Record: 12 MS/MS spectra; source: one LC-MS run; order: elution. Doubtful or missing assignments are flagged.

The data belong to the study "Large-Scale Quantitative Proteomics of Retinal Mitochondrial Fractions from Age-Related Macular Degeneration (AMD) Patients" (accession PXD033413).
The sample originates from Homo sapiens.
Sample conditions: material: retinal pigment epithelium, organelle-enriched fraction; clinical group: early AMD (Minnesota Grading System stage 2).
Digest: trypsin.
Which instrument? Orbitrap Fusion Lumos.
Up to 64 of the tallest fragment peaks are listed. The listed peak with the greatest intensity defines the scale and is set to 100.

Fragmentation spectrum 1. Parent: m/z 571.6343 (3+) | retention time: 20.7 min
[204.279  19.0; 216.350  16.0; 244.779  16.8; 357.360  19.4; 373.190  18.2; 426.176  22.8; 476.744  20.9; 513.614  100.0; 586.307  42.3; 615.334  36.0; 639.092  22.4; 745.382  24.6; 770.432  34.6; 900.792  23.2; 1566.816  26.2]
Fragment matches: y10²⁺ 586.307
Top candidate: TEPTLHKDLMEAISK
Assignment confidence: 0.30
Also possible: none of these [0.70]

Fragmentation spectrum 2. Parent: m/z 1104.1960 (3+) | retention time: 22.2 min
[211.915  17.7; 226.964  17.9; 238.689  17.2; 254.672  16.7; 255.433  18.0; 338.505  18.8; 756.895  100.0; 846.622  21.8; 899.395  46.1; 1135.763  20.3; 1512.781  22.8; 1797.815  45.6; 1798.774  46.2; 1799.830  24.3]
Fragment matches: none made
Top candidate: no reliable match

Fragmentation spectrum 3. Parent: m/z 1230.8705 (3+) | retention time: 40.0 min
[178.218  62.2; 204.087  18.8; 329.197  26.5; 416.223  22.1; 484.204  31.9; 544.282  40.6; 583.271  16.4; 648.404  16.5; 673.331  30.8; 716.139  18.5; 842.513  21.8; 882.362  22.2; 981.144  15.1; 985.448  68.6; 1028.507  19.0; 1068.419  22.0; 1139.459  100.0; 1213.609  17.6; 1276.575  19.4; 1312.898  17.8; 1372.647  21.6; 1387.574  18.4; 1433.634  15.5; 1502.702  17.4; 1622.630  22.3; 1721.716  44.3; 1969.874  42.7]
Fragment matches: b12 1139.459, y20²⁺ 985.448, b18 1721.716, y20 1969.874, y6 544.282, int PEGAE 484.204, y7 673.331, y3 329.197, b17 1622.630, b9 882.362, y4 416.223, b11 1068.419, y14 1372.647, y26²⁺ 1276.575, y10 1028.507, b29-NH3²⁺ 1387.574, int PEGAEV 583.271
Top candidate: GAHGETEAEEGAPEGAEVPQGGEETS[Formyl]GAQQVEGASPGR
Assignment confidence: 0.30
Also possible: GAHGETEAEEGAPEGAEVPQGGEET[Formyl]SGAQQVEGASPGR [0.10]; none of these [0.60]

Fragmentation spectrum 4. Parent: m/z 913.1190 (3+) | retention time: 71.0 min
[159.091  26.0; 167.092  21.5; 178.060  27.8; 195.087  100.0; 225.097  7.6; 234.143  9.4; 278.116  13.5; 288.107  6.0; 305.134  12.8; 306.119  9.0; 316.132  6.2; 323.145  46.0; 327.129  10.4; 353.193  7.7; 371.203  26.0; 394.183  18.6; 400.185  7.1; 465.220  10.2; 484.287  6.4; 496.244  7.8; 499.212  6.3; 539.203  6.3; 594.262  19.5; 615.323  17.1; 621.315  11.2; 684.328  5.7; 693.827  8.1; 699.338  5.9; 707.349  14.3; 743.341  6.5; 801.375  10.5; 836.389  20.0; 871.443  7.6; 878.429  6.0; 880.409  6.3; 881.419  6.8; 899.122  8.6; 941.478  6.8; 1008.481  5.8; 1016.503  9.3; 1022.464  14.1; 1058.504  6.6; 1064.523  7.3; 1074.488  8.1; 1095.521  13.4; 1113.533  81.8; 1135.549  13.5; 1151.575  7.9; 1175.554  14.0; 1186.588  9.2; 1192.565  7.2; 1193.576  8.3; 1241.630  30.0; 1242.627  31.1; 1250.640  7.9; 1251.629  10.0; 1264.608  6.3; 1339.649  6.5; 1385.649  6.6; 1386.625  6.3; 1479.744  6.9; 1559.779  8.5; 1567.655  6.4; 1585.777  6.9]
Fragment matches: b2 195.087, y10 1113.533, b3 323.145, y11 13C 1242.627, y11 1241.630, imm. W 159.091, y3 371.203, a2 167.092, b8 836.389, b6 594.262, b4 394.183, y5 615.323, b7 707.349, b9 1022.464, b11-NH3 1175.554, b10 1135.549, y10-H2O 1095.521, b3-H2O 305.134, y11²⁺ 621.315, b5 465.220, y2 234.143, b3-NH3 306.119, b11 13C 1193.576, y3-H2O 353.193, int HS 225.097, b11 1192.565, int QAAE 400.185, b12 1339.649, y4 484.287, int PSQAD 499.212
Top candidate: GHQAAEIEWLGFRKPSQADMLHSK as its M+1 isotope
Assignment confidence: 0.80
Also possible: GHQAAEIEWLGFRKPSQ[Deamidated]ADMLHSK [0.05]
Protein's organism: Homo sapiens

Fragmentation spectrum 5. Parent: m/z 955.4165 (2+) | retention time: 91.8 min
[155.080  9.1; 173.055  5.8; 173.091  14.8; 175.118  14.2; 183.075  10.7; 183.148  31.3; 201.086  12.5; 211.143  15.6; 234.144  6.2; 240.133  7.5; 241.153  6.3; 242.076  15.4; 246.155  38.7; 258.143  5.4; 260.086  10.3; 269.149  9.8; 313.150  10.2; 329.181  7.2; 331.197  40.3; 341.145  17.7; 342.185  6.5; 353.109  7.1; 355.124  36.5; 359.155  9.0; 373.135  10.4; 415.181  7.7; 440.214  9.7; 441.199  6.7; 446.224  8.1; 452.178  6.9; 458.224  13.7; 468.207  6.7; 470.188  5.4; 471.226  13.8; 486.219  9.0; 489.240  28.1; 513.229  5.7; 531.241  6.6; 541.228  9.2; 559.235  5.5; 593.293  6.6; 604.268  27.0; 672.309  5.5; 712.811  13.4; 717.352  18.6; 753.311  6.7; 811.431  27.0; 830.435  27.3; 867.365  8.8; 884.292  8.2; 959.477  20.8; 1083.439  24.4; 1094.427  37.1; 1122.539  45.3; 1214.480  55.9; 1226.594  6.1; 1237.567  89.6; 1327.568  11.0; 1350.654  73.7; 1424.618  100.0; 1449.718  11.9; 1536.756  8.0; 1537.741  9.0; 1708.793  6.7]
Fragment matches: y12 1424.618, y10 1214.480, y3 331.197, b4-H2O 355.124, y9 1083.439, a2 173.091, int PIME 471.226, a5 458.224, y12²⁺ 712.811, b2 201.086, y11 1327.568, b2-H2O 183.075, b4 373.135, b5 486.219, y7 867.365, y4 446.224, b5-H2O 468.207, y5 593.293, int PIM 342.185, y2 234.144
Top candidate: EAN[Deamidated]GLPIMESNC[Carbamidomethyl]FDPSK
Assignment confidence: 0.98
Intensity explained: 36% | Protein's organism: Homo sapiens | Order not shown by the fragments: E1-A2, N3-G4, E9-S10, N11-C12, S16-K17

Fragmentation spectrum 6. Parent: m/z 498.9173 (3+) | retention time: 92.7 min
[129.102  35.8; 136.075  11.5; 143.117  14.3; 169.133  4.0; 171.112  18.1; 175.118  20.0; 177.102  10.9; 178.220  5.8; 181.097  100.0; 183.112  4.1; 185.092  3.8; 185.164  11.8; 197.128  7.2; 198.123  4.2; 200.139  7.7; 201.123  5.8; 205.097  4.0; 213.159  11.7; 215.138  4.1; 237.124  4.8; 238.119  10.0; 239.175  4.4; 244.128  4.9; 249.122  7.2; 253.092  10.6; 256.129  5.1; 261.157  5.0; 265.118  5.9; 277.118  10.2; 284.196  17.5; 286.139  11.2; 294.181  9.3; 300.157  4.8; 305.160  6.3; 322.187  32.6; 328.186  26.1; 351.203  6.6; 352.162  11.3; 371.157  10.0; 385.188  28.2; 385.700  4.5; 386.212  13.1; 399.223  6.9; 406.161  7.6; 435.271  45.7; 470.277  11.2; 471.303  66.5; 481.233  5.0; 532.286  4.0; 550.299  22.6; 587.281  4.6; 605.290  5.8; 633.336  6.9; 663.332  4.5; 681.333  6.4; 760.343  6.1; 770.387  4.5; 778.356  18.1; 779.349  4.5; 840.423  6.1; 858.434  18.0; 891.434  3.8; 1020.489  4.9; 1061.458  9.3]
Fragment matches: none made
Top candidate: not identified

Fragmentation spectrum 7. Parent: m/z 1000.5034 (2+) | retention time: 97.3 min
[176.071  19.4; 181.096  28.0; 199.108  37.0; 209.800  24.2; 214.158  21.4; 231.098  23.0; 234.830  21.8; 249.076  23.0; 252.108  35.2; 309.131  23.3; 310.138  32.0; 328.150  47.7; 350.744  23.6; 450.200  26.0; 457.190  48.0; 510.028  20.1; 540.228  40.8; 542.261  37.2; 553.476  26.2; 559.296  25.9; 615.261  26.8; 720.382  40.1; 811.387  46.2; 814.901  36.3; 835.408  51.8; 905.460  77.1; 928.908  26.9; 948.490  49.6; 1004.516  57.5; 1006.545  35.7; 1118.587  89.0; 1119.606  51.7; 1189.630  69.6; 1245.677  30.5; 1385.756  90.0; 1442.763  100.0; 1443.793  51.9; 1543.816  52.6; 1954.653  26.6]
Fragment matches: y14 1442.763, y13 1385.756, y10 1118.587, y11 1189.630, y15 1543.816, y7 835.408, y8 948.490, b4 457.190, b3 328.150, b8 811.387, b5-H2O 540.228, y6 720.382, b2 199.108, b3-H2O 310.138, b2-H2O 181.096, b6 615.261, int TE 231.098
Top candidate: PTEETGPVAGILDTETLEK
Assignment confidence: 0.99
Intensity explained: 55% | Protein's organism: Homo sapiens | Cleavage: one end was not made by the enzyme | Order not shown by the fragments: P1-T2, P7-V8, G10-I11, T14-K19

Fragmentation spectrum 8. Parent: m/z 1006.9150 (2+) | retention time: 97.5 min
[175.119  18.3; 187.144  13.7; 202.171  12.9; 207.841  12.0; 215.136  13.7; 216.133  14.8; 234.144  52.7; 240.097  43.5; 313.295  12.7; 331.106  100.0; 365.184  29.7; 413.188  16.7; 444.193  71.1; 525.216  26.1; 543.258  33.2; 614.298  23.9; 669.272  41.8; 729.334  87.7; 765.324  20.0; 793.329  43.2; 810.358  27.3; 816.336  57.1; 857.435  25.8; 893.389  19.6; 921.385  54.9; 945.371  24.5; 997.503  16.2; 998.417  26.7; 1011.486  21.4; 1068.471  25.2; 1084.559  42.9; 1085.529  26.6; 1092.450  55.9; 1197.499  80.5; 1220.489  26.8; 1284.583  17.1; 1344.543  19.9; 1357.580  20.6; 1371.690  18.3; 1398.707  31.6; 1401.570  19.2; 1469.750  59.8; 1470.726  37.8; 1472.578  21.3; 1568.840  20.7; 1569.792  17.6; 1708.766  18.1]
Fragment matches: b10 1197.499, y7 816.336, y9 1092.450, b8 921.385, y2 234.144, b7 793.329, y6 669.272, y3 365.184, y10 1220.489, parent-NH3²⁺ 998.417, y4 525.216, b9 1068.471, y8 945.371, y12 1472.578, y11 1357.580, b11 1344.543, a8 893.389, b12 1401.570, b4 413.188, y2-H2O 216.133
Top candidate: C[Pyro-carbamidomethyl]VGLQDHQFEFGSC[Carbamidomethyl]MSK
Assignment confidence: 0.70
Also possible: none of these [0.30]

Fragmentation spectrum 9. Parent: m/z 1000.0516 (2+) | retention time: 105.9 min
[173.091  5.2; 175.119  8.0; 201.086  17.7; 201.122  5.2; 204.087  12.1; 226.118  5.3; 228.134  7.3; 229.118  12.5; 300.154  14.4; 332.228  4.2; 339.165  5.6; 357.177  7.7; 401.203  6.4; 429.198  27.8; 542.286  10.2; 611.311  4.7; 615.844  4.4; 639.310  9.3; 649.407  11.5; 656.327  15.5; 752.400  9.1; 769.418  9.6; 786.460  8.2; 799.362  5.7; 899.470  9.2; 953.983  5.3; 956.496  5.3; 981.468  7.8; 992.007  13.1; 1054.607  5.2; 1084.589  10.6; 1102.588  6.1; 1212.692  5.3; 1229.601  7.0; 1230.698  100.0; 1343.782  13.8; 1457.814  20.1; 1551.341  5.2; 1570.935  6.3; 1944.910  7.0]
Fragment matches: y10 1230.698, b4 429.198, y12 1457.814, b2 201.086, b6 656.327, b3 300.154, y11 1343.782, int EV 229.118, y5 649.407, b5 542.286, b7 769.418, b6-NH3 639.310, b14-NH3²⁺ 752.400, y6 786.460, int EIN 357.177, int IN 228.134, a4 401.203, y13 1570.935, int EIN-H2O 339.165, y10-H2O 1212.692, int VT 201.122, a2 173.091, y10²⁺ 615.844, y2 332.228
Top candidate: AEVEINIPVTFHGLFK[Carbamidomethyl]K
Assignment confidence: 0.75
Also possible: none of these [0.25]

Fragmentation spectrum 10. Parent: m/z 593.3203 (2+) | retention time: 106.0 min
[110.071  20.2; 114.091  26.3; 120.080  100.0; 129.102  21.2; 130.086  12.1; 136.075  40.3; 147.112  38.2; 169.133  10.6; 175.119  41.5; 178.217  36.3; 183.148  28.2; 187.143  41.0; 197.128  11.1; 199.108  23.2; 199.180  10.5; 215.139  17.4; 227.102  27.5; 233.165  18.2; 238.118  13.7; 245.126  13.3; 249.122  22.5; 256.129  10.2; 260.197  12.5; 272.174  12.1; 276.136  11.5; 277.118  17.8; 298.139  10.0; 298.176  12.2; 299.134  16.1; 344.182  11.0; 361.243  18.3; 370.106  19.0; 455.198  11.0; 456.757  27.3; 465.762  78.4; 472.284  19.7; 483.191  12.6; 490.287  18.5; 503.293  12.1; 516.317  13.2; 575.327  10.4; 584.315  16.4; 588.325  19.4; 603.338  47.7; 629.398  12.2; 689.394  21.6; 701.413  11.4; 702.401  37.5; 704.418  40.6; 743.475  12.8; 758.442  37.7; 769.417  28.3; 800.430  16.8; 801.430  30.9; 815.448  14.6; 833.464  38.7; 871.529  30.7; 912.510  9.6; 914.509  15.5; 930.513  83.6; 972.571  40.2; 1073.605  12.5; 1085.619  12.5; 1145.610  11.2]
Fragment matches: y8 930.513, y8²⁺ 465.762, y6 704.418, y7 833.464, y1 147.112, y8-H2O²⁺ 456.757, a1 114.091, y1-H2O 129.102, y4 490.287, y3 361.243, parent-H2O²⁺ 584.315, y7-H2O 815.448, b2-H2O 238.118, y2 260.197, y1-NH3 130.086, int ETL 344.182, b2 256.129, y8-H2O 912.510
Top candidate: [Formyl]-INPETLETIK
Assignment confidence: 0.85
Also possible: none of these [0.15]
Intensity explained: 32% | Protein's organism: Homo sapiens | Order not shown by the fragments: I1-N2, T5-L6

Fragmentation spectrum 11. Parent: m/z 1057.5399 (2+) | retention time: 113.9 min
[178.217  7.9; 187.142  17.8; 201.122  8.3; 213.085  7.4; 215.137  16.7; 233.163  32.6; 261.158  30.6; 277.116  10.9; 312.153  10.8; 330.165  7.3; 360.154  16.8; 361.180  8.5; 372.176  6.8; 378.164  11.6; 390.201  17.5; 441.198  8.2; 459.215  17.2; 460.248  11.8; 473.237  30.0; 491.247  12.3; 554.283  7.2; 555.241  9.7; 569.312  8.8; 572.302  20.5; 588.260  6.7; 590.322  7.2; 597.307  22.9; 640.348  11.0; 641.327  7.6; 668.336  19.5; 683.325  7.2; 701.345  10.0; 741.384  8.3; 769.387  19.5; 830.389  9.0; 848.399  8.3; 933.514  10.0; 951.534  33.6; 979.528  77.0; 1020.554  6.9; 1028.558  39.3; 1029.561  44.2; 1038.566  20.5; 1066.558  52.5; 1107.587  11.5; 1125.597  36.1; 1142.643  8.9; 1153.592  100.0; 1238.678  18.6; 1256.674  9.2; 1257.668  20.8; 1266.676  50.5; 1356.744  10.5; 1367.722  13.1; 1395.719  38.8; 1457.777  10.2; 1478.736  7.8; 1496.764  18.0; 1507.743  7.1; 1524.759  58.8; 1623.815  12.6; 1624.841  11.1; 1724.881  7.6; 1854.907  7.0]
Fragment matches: y11 1153.592, y9 979.528, y14 1524.759, y10 1066.558, y12 1266.676, y13 1395.719, a2 233.163, b2 261.158, b4-H2O 473.237, y5 597.307, b5-H2O 572.302, y6 668.336, y7 769.387, int LT-CO 187.142, b3 390.201, int FET-H2O 360.154, int LT 215.137, y15 1623.815, b4 491.247, y4 460.248, int FET 378.164, int FE 277.116, int ETV-H2O 312.153, b6-H2O 701.345, b7-H2O 830.389, y3 361.180, int TV 201.122, b7 848.399, y16 1724.881, int ETV 330.165, b5 590.322, y14-NH3 1507.743, int EEL 372.176
Top candidate: LFETVEELSSPLTAHVT[Formyl]GR
Assignment confidence: 0.85
Also possible: none of these [0.15]
Intensity explained: 63% | Protein's organism: Homo sapiens | Order not shown by the fragments: L1-F2, P11-L12, T17-R19

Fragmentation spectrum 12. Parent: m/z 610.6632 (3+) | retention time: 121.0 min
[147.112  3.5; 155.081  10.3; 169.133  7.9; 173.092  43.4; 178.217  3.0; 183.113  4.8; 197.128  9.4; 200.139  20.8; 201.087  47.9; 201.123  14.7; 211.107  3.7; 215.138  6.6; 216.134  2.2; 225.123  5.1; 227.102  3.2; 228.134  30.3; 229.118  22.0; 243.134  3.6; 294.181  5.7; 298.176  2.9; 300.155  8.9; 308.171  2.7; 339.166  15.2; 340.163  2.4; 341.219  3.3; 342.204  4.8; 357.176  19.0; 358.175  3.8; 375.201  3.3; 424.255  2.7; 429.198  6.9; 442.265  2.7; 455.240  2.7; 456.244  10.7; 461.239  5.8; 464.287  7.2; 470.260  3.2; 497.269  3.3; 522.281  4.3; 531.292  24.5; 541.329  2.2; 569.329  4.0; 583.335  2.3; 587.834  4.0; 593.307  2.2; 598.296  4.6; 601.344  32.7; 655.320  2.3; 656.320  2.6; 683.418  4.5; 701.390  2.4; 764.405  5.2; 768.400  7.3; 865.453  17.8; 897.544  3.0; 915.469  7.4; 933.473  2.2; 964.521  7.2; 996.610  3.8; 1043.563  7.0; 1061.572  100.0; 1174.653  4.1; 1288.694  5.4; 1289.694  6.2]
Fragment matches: none made
Top candidate: no confident match